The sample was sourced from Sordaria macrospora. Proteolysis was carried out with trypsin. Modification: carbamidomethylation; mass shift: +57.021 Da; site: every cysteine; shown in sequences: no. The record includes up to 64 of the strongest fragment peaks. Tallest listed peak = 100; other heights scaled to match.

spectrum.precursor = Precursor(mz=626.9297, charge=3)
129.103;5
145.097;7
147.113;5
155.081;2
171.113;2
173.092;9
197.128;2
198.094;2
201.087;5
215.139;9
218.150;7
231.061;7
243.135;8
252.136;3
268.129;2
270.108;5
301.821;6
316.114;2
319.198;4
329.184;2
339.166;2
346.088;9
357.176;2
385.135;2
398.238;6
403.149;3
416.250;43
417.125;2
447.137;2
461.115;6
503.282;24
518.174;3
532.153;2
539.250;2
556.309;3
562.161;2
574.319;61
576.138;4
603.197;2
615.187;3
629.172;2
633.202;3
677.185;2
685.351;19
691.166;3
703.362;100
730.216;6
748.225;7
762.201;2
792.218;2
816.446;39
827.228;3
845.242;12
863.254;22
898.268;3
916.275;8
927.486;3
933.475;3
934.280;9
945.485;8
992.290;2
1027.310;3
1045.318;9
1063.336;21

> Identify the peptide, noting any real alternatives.
ATDDDDDDAEIEASPTAK, 99%

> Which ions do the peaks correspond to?
129.10 -> y1-18, 145.10 -> a2, 147.11 -> y1, 155.08 -> b2-18, 173.09 -> b2, 201.09 -> int. AE, 215.14 -> int. EI-28, 218.15 -> y2, 231.06 -> int. DD, 243.14 -> int. EI, 270.11 -> b3-18, 316.11 -> int. DAE, 319.20 -> y3, 346.09 -> int. DDD, 357.18 -> int. ASPT, 385.14 -> b4-18, 398.24 -> y4-18, 403.15 -> b4, 416.25 -> y4, 417.13 -> int. DDDA, 447.14 -> int. TDDD, 461.12 -> int. DDDD, 503.28 -> y5, 518.17 -> b5, 556.31 -> y6-18, 574.32 -> y6, 615.19 -> b6-18, 633.20 -> b6, 685.35 -> y7-18, 703.36 -> y7, 730.22 -> b7-18, 748.23 -> b7, 816.45 -> y8, 845.24 -> b8-18, 863.25 -> b8, 916.28 -> b9-18, 927.49 -> y9-18, 945.49 -> y9, 1045.32 -> b10-18, 1063.34 -> b10

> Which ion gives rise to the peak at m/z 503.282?
That's y5 at m/z 503.282, in other words the last 5 residues (SPTAK), charge 1+.